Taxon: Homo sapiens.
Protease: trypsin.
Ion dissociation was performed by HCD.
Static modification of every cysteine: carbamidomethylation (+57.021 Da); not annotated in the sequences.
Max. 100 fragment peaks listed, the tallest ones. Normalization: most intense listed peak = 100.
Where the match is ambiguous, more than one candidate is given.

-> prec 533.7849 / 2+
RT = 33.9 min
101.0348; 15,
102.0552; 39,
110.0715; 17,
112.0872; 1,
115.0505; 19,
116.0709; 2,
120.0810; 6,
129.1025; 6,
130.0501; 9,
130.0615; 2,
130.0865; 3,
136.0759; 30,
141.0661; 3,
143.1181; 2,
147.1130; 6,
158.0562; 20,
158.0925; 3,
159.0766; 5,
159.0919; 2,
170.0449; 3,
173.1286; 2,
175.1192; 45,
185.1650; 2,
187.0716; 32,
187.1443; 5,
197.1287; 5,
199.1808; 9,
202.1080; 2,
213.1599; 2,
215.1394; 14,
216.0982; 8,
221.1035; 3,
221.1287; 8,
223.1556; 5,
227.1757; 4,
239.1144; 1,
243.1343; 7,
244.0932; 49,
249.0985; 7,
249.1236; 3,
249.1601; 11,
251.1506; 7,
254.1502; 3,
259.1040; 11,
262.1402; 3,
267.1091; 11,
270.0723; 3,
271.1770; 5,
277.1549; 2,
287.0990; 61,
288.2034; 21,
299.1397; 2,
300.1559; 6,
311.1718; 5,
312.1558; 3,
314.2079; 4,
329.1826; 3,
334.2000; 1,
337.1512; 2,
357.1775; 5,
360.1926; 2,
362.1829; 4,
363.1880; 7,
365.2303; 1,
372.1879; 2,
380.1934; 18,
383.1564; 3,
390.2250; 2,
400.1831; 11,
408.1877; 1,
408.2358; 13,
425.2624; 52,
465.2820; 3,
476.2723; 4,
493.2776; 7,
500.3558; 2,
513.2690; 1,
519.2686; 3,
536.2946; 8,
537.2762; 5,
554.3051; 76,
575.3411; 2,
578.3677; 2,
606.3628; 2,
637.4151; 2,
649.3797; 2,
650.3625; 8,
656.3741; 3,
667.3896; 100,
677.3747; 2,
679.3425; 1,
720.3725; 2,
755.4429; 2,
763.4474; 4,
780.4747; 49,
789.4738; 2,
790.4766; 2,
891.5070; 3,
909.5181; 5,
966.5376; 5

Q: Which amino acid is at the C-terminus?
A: Arginine (R).

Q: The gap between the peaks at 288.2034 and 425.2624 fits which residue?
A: The peaks are 137.0590 apart, matching histidine (H) with residue mass 137.0589.

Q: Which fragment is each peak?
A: {"101.0348": "b1", "102.0552": "immonium E", "110.0715": "immonium H", "112.0872": "immonium R-NH3", "130.0615": "a2", "158.0562": "b2", "158.0925": "y1-NH3", "159.0766": "GE-CO internal", "175.1192": "y1", "187.0716": "GE internal", "199.1808": "LL-CO internal", "215.1394": "EL-CO internal", "223.1556": "HI-CO internal", "227.1757": "LL internal", "239.1144": "EH-CO internal", "243.1343": "EL internal", "249.0985": "EH-H2O internal", "251.1506": "HI internal", "259.1040": "a3", "267.1091": "EH internal", "271.1770": "y2-NH3", "287.0990": "b3", "288.2034": "y2", "300.1559": "GEL internal", "334.2000": "y5 2+", "362.1829": "LEH-H2O internal", "372.1879": "a4", "380.1934": "LEH internal", "400.1831": "b4", "408.2358": "y3-NH3", "425.2624": "y3", "493.2776": "LLEH internal", "513.2690": "b5", "536.2946": "y4-H2O", "537.2762": "y4-NH3", "554.3051": "y4", "649.3797": "y5-H2O", "650.3625": "y5-NH3", "667.3896": "y5", "763.4474": "y6-NH3", "780.4747": "y6", "891.5070": "y7-H2O", "909.5181": "y7", "966.5376": "y8"}

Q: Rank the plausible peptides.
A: (+43.01)-GGELLEHIR [99%]

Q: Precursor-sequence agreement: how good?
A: The deviation from the calculated m/z of 533.7856 is -1.4 ppm.